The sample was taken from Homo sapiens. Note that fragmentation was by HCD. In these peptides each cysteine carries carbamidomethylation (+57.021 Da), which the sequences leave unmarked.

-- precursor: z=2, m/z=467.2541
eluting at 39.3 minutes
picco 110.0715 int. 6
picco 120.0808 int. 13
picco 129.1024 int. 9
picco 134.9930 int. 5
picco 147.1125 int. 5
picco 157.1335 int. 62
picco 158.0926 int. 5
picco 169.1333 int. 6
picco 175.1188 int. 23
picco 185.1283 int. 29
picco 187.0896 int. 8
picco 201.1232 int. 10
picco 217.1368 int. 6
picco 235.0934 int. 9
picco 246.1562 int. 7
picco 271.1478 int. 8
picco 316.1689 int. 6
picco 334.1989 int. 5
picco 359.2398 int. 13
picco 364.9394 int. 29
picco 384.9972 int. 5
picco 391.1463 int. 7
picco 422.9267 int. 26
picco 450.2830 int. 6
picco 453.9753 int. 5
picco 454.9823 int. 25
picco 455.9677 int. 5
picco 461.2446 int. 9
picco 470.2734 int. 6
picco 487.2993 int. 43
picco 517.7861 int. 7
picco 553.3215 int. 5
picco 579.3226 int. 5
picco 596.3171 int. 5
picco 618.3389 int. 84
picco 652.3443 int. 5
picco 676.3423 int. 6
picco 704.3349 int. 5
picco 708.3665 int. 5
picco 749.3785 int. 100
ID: ALMMQLAR
Conf.: 99%
Modified residues: none; Monoisotopic mass: 932.4936 Da; Precursor mass error: +0.1 ppm; Backbone bonds with an ion: 6 of 7; Source protein: DNA repair protein RAD51 homolog 4 (RAD51D, O75771); Residues the ladder does not order: A1-L2
Fragment assignments: 749.3785 y6, 618.3389 y5, 157.1335 a2, 487.2993 y4, 185.1283 b2, 175.1188 y1, 359.2398 y3, 391.1463 MMQ internal, 246.1562 y2, 316.1689 b3, 470.2734 y4-NH3, 158.0926 y1-NH3